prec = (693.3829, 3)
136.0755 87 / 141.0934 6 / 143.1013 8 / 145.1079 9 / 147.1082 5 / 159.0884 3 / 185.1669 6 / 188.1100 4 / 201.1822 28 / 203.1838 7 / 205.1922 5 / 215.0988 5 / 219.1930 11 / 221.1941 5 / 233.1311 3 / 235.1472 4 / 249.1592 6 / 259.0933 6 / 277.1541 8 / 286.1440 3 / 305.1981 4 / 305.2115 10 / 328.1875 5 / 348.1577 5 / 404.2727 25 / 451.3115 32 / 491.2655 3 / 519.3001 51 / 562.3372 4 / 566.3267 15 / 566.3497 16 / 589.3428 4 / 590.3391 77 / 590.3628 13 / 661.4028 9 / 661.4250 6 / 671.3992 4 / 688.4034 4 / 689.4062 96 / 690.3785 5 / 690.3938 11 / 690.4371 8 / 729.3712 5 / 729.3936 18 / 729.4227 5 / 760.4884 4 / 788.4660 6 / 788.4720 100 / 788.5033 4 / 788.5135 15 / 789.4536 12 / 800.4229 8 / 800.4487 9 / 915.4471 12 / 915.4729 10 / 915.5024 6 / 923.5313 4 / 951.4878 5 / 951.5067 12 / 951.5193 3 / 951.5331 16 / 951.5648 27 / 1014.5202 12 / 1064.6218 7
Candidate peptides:
- [+304.2054]-VDAVVYLVDAYDK[+304.2054] | almost certain
Chemical formula: C82[13C]14H152N20[15N]2O28
Calculated mass: 2077.1557 Da
Precursor error: -13.9 ppm
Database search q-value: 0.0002
Observed mass: 2077.127 Da
Peak labels:
- immonium Y, 136.0755
- int. VD, 215.0988
- int. YL-CO, 249.1592
- int. YL, 277.1541
- intact tag, 305.2115
- b1, 404.2727
- y1, 451.3115
- b2, 519.3001
- a3, 562.3372
- y2, 566.3497
- b3, 590.3391
- b4-H2O, 671.3992
- b4, 689.4062
- y3, 729.4227
- b5, 788.4720
- y4, 800.4487
- y5, 915.4729
- b6, 951.5331
- y6, 1014.5202
- b7, 1064.6218

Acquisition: Derived from Arachis hypogaea. Sample conditions: run type: fraction series; material: shell; extract: high-pH reversed-phase peptide fraction; itraq channels: mixed treatment conditions. Proteins were subjected to digestion with trypsin. The spectra were recorded on TripleTOF 5600.